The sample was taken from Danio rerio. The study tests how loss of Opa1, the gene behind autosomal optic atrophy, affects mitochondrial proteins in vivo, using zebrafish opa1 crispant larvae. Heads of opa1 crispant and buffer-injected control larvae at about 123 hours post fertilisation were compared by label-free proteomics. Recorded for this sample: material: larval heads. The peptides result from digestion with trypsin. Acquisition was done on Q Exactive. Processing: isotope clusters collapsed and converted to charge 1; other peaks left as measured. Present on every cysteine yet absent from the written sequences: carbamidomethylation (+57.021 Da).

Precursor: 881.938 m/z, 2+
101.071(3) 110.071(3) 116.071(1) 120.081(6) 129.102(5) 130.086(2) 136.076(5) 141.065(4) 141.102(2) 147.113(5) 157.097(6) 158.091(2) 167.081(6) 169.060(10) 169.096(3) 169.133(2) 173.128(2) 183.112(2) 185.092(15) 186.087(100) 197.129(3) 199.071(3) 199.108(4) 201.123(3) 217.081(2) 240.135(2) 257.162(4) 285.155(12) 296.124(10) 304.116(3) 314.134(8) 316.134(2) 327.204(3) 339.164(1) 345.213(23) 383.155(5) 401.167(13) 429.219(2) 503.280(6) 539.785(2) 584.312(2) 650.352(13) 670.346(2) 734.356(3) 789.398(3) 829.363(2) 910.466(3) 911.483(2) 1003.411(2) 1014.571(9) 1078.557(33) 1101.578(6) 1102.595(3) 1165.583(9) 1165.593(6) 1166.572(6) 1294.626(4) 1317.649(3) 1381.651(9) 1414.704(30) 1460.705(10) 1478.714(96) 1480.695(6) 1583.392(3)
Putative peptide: ANVPSESPAM[+15.9949]IFGTPTK 99%
Mods: oxidation on M10; Elemental formula: C77H123N19O26S; Calculated mass: 1761.8607 Da; Intensity explained: 79%; Bond coverage: 11 of 16; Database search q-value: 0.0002; Organism: Danio rerio; Residues the ladder does not order: A1-N2, P8-A9, M10-I11, G13-T14, P15-T16
Peak assignments: y1 = 147.113 | y3 = 345.213 | y5 = 503.280 | y6 = 650.352 | y8 = 910.466 | y10 = 1078.557 | y10(2+) = 539.785 | y11 = 1165.593 | y12 = 1294.626 | y13 = 1381.651 | y14 = 1478.714 | y15(2+) = 789.398 | b2 = 186.087 | b3 = 285.155 | y1-18 = 129.102 | y1-17 = 130.086 | y3-18 = 327.204 | y14-18 = 1460.705 | b2-17 = 169.060 | a2 = 158.091 | a3 = 257.162 | internal PA-28 = 141.102 | internal PS-28 = 157.097 | internal PS-18 = 167.081 | internal PA = 169.096 | internal VP-28 = 169.133 | internal PS = 185.092 | internal VP = 197.129 | internal SE-18 = 199.071 | internal TP = 199.108 | internal SE = 217.081 | internal PSE-18 = 296.124 | internal SES = 304.116 | internal PSE = 314.134 | internal PAM[+15.9949] = 316.134 | internal PSES = 401.167 | internal PAM[+15.9949]I = 429.219 | imm. F = 120.081